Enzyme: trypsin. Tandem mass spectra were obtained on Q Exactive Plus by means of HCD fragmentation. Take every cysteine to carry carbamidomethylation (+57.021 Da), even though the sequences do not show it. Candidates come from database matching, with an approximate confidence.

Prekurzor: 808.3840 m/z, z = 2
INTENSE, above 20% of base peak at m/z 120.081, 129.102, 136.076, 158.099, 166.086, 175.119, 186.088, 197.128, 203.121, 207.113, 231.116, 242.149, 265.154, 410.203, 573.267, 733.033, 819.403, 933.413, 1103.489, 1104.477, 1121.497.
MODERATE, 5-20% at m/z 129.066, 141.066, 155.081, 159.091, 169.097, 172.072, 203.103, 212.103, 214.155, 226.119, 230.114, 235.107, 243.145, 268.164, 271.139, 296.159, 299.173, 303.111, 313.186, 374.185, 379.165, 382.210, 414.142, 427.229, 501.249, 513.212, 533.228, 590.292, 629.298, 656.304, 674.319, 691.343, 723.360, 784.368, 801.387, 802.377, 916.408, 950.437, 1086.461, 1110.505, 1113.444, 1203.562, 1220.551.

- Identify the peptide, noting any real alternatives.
  QLANYTQMGGGVMVF
Reliability: firm, 99%

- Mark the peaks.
  immonium F (120.081), immonium Y (136.076), y1 (166.086), internal GGG (172.072), internal AN (186.088), internal VM-CO (203.121), internal TQ-H2O (212.103), a2 (214.155), internal TQ (230.114), internal VM (231.116), b2 (242.149), y2 (265.154), internal GGGV (271.139), b3-NH3 (296.159), internal LAN (299.173), internal MGGG (303.111), b3 (313.186), b4-NH3 (410.203), b4 (427.229), b5-NH3 (573.267), b5 (590.292), b6-NH3 (674.319), b6 (691.343), b7-H2O (801.387), b7-NH3 (802.377), b7 (819.403), b8-NH3 (933.413), b8 (950.437), b11-H2O (1103.489), b11-NH3 (1104.477), b11 (1121.497)